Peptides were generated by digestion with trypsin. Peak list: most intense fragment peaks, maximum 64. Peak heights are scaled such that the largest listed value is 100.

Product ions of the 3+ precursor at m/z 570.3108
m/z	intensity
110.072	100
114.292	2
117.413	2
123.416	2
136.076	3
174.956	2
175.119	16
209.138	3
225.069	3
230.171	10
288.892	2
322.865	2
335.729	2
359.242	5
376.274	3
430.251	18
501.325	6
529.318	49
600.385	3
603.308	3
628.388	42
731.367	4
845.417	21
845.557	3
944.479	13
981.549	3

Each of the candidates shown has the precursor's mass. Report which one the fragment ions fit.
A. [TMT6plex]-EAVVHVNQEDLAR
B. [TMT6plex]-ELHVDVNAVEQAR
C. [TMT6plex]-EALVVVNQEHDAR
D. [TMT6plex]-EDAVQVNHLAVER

Best fit: A

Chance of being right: 99%
Assigned peaks: imm H 110.072 | b3 529.318 | b4 628.388 | y7 845.417 | b2 430.251 | y1 175.119 | y8 944.479 | tag ion 230.171 | a3 501.325 | y3 359.242 | y6 731.367 | y5 603.308